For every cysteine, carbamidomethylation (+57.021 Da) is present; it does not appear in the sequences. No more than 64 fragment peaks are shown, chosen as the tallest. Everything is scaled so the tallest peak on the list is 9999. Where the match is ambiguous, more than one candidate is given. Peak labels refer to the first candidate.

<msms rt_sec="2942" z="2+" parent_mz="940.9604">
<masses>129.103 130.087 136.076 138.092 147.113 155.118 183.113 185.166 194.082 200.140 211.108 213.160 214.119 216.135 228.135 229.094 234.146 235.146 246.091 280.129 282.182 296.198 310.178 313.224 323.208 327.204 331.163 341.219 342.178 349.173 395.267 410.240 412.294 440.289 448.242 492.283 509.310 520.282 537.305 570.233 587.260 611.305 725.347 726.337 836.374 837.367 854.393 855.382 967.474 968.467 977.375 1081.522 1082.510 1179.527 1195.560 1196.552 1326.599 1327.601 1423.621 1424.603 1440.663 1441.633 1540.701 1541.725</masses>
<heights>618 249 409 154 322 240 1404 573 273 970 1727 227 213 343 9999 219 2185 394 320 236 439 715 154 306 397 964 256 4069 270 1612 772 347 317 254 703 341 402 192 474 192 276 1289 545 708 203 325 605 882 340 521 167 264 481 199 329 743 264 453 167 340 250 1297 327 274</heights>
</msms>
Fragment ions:
147.113 → y1+
234.146 → y2+
349.173 → y3+
448.242 → y4+
611.305 → y5+
725.347 → y6+
854.393 → y7+
967.474 → y8+
1082.510 → y9+
1196.552 → y10+
1441.633 → y12+
1540.701 → y13+
228.135 → b2+
341.219 → b3+
440.289 → b4+
129.103 → y1-H2O+
130.087 → y1-NH3+
216.135 → y2-H2O+
331.163 → y3-H2O+
836.374 → y7-H2O+
837.367 → y7-NH3+
1179.527 → y10-NH3+
1423.621 → y12-H2O+
1424.603 → y12-NH3+
211.108 → b2-NH3+
323.208 → b3-H2O+
537.305 → b5-NH3+
200.140 → a2+
313.224 → a3+
412.294 → a4+
185.166 → internal LV-CO
213.160 → internal LV
214.119 → internal VN
246.091 → internal NM
327.204 → internal NLV
136.076 → immonium Y
Match: LNLVNMNN[+0.9840]IENYVDSK, 45%; or LNLVNMN[+0.9840]NIENYVDSK, 40%; or LNLVNMNNIEN[+0.9840]YVDSK, 15%
Protein: Fibroleukin (FGL2, Q14314)
Location: 161-176
Taxon: Homo sapiens

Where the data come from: Species sampled: Homo sapiens. The peptides result from digestion with trypsin. Ion dissociation was performed by HCD.